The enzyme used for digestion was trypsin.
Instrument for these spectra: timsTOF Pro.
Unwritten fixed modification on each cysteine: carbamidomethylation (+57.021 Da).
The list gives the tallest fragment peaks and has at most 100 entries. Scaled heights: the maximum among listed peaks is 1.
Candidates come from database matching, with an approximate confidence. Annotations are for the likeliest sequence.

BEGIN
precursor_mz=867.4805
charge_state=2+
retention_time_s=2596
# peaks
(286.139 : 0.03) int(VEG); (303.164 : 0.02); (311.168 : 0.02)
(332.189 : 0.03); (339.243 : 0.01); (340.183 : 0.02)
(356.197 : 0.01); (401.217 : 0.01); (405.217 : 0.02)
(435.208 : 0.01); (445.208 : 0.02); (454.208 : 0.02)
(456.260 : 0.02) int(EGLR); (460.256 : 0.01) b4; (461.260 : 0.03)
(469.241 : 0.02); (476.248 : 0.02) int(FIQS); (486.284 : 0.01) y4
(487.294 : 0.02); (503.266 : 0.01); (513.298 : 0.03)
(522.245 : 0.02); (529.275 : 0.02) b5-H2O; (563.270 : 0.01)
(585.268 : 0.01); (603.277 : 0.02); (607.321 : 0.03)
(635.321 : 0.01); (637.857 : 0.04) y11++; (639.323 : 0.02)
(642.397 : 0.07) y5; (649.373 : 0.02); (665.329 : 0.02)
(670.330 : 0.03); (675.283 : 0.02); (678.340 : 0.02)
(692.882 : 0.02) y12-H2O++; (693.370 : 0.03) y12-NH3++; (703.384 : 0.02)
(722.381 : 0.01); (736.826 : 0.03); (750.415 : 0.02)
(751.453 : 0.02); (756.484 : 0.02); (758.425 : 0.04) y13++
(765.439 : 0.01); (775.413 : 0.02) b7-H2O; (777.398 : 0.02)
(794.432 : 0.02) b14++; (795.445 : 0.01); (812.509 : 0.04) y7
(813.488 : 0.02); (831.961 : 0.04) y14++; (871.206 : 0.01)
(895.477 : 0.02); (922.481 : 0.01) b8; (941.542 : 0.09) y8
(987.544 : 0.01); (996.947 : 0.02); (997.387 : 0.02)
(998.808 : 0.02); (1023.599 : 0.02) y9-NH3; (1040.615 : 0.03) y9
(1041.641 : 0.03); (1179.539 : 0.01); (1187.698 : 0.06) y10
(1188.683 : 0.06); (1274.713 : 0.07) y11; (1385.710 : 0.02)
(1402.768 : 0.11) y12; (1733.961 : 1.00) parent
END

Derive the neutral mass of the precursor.
Computed: 1732.946 Da. Method: (m/z − 1.00728) × 2.

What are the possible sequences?
AFIQSFVEGLRPELK
Match probability: 99%

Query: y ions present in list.
y4, y5, y7, y8, y9, y10, y11, y12, y13 and y14.

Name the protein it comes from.
Short chain dehydrogenase (CCNA_02422, A0A0H3CAL7), residues 166 to 180.

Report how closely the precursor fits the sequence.
Computed m/z 867.4829, giving -2.7 ppm error.